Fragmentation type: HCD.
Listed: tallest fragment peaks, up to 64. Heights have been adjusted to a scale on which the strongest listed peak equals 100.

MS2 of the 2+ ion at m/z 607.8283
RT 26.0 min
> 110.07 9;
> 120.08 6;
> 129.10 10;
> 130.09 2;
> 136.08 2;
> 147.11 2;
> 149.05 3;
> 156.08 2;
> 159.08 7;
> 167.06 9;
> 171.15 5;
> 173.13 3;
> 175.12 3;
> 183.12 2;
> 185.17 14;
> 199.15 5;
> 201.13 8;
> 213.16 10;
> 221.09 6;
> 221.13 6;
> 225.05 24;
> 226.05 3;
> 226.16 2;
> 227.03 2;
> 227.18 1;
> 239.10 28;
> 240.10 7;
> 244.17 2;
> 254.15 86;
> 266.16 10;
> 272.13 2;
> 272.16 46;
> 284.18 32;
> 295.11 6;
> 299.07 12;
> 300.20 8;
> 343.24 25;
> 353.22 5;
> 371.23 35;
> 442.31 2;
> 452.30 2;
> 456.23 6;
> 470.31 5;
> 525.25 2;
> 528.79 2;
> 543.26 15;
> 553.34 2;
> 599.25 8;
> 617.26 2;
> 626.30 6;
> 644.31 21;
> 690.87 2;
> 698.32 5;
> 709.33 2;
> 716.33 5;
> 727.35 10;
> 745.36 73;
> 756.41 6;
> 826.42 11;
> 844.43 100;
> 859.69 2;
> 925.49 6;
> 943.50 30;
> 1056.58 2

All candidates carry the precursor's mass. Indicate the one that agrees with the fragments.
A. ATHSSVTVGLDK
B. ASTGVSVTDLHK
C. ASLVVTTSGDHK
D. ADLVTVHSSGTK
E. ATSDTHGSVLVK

Option C: ASLVVTTSGDHK. Matching b and y ions: 1 for A, 5 for B, 14 for C, 1 for D and 1 for E.

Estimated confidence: 99%
Annotation:
844.43	y8
254.15	b3-H2O
745.36	y7
272.16	b3
371.23	b4
284.18	y2
943.50	y9
343.24	a4
644.31	y6
543.26	y5
185.17	int LV-CO
826.42	y8-H2O
213.16	int LV
727.35	y7-H2O
266.16	y2-H2O
129.10	y1-H2O
110.07	Imm-H
201.13	int SL
300.20	int SLV
159.08	b2
456.23	y4
925.49	y9-H2O
626.30	y6-H2O
353.22	b4-H2O
171.15	int VV-CO
199.15	int VV
470.31	b5
173.13	int SL-CO
147.11	y1
442.31	a5
525.25	y5-H2O
528.79	y10^2+
244.17	a3
1056.58	y10
130.09	y1-NH3
183.12	int SL-H2O
553.34	b6-H2O
452.30	b5-H2O